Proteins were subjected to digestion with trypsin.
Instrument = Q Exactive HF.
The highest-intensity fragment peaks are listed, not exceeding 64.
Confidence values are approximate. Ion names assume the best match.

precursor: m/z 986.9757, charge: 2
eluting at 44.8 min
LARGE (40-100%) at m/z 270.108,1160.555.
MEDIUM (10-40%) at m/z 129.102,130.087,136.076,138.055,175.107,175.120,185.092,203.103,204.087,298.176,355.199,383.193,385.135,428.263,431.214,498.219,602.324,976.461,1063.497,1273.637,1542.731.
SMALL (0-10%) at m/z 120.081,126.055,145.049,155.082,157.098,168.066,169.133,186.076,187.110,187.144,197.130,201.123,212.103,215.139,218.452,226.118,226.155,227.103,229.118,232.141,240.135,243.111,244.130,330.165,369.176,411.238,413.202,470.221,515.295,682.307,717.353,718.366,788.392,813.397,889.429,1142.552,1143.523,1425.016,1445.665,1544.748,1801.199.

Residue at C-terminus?
The residue is arginine (R).

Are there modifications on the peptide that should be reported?
No, there is none to report.

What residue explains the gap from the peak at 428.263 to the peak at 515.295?
The peaks are 87.032 apart, matching serine (S) with residue mass 87.032.

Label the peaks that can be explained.
175.120 -> y1 +R, 428.263 -> y4 +PGV, 515.295 -> y5 +S, 602.324 -> y6 +S, 717.353 -> y7 +D, 788.392 -> y8 +A, 889.429 -> y9 +T, 976.461 -> y10 +S, 1063.497 -> y11 +S, 1160.555 -> y12 +P, 1273.637 -> y13 +L, 1445.665 -> y15 +GD, 1542.731 -> y16 +P, 203.103 -> b2 +TT, 431.214 -> b4 +ID, 813.397 -> b8, 411.238 -> y4-NH3, 1142.552 -> y12-H2O, 1143.523 -> y12-NH3, 185.092 -> b2-H2O, 298.176 -> b3-H2O, 413.202 -> b4-H2O, 682.307 -> b7-H2O, 175.107 -> a2, 129.102 -> int. GV-CO, 155.082 -> int. PG, 157.098 -> int. GV, 187.144 -> int. TI-CO, 197.130 -> int. TI-H2O, 201.123 -> int. ID-CO, 215.139 -> int. TI, 229.118 -> int. ID, 270.108 -> int. DPG, 330.165 -> int. TID, 383.193 -> int. IDPG, 385.135 -> int. DPGD

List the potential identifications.
1) TTIDPGDLPSSTADSSPGVR - 99%

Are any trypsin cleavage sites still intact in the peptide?
None were missed.